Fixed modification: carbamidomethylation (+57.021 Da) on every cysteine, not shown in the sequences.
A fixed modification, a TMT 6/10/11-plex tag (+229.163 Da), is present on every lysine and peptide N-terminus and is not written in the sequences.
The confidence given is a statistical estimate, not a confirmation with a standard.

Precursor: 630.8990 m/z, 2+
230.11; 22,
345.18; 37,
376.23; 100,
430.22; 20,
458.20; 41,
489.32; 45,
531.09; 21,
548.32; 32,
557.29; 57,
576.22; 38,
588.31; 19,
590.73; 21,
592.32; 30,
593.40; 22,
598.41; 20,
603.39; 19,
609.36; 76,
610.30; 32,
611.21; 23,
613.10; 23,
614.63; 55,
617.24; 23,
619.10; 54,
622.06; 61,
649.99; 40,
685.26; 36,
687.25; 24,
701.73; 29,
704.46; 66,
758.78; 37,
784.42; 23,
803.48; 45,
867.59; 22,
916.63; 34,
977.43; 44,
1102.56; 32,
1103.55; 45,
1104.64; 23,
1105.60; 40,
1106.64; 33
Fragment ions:
345.18	b1
376.23	y1
430.22	a2
458.20	b2
489.32	y2
557.29	b3
576.22	y3
622.06	p-H2O^2+
685.26	b4
704.46	y4
803.48	y5
867.59	b6-H2O
916.63	y6
Ranked matches: {"DLVQSLK": "99%"}
Molecular formula: C51[13C]8H103N11[15N]2O16 | Intensity explained: 41%

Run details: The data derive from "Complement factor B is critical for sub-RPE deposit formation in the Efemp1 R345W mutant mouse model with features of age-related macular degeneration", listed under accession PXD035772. Derived from Mus musculus. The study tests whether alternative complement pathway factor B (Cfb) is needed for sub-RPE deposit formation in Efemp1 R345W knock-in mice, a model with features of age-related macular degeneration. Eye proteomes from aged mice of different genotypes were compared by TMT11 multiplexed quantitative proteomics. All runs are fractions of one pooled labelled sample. Digestion protease: trypsin. The mass spectrometer used was Orbitrap Fusion Lumos, with CID as the fragmentation method. Fragment tolerance: 0.5 m/z.